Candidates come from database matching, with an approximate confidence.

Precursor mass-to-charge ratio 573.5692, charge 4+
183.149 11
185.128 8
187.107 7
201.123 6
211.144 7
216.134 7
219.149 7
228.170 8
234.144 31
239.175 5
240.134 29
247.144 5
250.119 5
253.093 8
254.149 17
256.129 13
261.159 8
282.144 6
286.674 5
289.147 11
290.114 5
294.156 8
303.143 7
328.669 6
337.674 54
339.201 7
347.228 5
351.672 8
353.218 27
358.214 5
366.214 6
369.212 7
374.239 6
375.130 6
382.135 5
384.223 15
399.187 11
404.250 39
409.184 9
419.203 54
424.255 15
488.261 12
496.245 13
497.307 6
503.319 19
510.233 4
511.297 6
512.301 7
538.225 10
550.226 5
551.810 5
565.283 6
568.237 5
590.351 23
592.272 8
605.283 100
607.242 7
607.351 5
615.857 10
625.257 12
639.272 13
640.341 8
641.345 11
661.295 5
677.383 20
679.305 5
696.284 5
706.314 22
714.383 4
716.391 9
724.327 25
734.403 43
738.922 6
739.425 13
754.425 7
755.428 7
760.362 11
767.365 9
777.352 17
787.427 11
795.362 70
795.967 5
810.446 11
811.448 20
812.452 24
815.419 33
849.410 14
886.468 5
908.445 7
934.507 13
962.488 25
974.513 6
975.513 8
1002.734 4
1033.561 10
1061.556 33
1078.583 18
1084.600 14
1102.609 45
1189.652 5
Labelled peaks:
PL-CO internal 183.15
SV internal 187.11
SL internal 201.12
PL internal 211.14
y2-H2O 216.13
FV-CO internal 219.15
VK internal 228.17
y2 234.14
FV internal 247.14
PAS internal 256.13
LF internal 261.16
y6-H2O 2+ 286.67
b4 2+ 303.14
y3 347.23
b5 2+ 351.67
PLF internal 358.21
PASL internal 369.21
KPAS internal 384.22
y4 404.25
b3 419.20
y5 503.32
y12 2+ 551.81
y6 590.35
b4 605.28
y13 2+ 615.86
y7 677.38
b12-NH3 2+ 714.38
y8-H2O 716.39
y8 734.40
y15 2+ 738.92
a6 787.43
b6 815.42
b16-NH3 2+ 886.47
b7 962.49
a8 1033.56
b8 1061.56
y12-H2O 1084.60
y12 1102.61
b9 1189.65
ID: RFDWPLFVKPASLGSSVGISK
P(correct): 99%
Formula: C108H167N27O28; Backbone bonds with an ion: 14 of 20; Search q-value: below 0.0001; Measured neutral mass: 2290.248 Da

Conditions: This one is from Chlorobaculum tepidum TLS. Sample conditions: material: whole cell lysate; time: 20 hours post incubation. Proteins were subjected to digestion with trypsin. The spectra were recorded with HCD fragmentation.